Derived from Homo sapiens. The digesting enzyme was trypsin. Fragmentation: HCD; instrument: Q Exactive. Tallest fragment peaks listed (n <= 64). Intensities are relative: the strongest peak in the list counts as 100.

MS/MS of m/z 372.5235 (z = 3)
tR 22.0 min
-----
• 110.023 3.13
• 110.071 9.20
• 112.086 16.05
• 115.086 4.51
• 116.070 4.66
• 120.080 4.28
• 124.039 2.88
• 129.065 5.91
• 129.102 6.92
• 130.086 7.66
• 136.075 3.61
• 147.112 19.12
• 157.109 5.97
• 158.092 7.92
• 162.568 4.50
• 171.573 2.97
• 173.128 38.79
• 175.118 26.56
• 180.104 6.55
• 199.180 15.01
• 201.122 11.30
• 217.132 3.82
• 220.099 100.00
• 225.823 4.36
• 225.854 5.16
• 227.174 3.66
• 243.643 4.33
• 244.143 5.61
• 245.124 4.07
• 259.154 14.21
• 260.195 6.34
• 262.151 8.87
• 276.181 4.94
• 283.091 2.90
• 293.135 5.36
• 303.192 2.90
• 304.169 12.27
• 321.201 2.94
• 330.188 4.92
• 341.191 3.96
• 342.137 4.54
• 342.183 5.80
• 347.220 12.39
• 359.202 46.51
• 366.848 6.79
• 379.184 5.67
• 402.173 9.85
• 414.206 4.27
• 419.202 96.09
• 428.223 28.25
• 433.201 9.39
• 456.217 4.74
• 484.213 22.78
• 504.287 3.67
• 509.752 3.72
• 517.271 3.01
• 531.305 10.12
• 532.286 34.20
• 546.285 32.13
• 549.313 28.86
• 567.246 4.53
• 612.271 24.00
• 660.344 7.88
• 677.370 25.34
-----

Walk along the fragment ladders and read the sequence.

Precursor m/z 372.5235 at 3+ works out to 1114.549 Da neutral mass.

Reading the y ions from the C-terminus, with water plus a proton (19.018) as the start:
y1 175.118: +156.100 = R
y2 262.151: +87.033 = S
y3 359.202: +97.051 = P
y4 456.217: +97.015 = N(-17.03)
Whole peptide (MH+) minus the last y ion: 659.34 = an open gap

Series: b; read from: N-terminus; start: a proton (1.007):
b? 419.202: +418.195 = an open gap
b? 532.286: +113.084 = L/I
b? 660.344: +128.058 = Q

That gives [418.195]LQN[-17.0265]PSR; these steps do not settle the rest. I and L are not distinguished.

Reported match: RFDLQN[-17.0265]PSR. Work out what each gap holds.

RFD weighs 418.196, for the gap of 418.195.
Peptide mass: 1114.552 Da (calculated).

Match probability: 90%
Matched peaks: 112.086 [imm. R-NH3], 120.080 [imm. F], 157.109 [y1-H2O], 158.092 [y1-NH3], 175.118 [y1], 180.104 [y3++], 220.099 [y4-NH3++], 244.143 [y2-H2O], 245.124 [y2-NH3], 262.151 [y2], 276.181 [a2], 341.191 [y3-H2O], 359.202 [y3], 366.848 [p-NH3+++], 379.184 [b6++], 402.173 [b3-NH3], 419.202 [b3], 456.217 [y4], 504.287 [a4], 532.286 [b4], 567.246 [y5-NH3], 660.344 [b5]